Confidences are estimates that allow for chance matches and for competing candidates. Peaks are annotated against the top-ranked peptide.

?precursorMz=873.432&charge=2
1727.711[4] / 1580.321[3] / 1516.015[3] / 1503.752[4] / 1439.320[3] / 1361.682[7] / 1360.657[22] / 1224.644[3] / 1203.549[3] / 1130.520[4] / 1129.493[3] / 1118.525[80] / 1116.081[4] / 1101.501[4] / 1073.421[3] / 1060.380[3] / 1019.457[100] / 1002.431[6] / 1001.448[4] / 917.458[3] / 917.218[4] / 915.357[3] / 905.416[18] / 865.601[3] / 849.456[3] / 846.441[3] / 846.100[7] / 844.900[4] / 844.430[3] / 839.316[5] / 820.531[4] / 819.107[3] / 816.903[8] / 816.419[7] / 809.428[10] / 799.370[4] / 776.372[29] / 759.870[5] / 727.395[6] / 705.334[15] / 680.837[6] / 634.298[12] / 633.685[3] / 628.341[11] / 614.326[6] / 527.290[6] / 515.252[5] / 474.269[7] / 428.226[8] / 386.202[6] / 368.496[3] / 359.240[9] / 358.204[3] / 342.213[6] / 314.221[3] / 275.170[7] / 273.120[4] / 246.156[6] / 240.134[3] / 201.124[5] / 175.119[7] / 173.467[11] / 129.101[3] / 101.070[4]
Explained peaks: 175.119 (y1), 246.156 (y2), 359.240 (y3), 474.269 (y4), 634.298 (y5), 705.334 (y6), 776.372 (y7), 905.416 (y8), 1019.457 (y9), 1118.525 (y10), 1360.657 (y11), 680.837 (y11²⁺), 201.124 (b2), 386.202 (b4), 628.341 (b5), 342.213 (y3-NH3), 1001.448 (y9-H2O), 1002.431 (y9-NH3), 1101.501 (y10-NH3), 240.134 (b3-H2O), 273.120 (int SGQ), 428.226 (int GQK[GG]), 527.290 (int GQK[GG]V), 101.070 (Q immonium)
Call: ISGQK[GG]VNEAAC[Carbamidomethyl]DIAR, 0.99
Modifications: a diglycine remnant of ubiquitin on K5 and carbamidomethylation on C11
Formula: C70H120N24O26S
Theoretical neutral mass: 1744.8526 Da
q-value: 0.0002
Measured neutral mass: 1744.849 Da

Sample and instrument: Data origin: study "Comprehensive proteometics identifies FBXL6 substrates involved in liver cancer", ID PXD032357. This sample is of Mus musculus origin. The sample: material: liver tissue; health: tumour-adjacent tissue. The digesting enzyme was trypsin. Fragmentation by HCD; spectra measured on Orbitrap Fusion.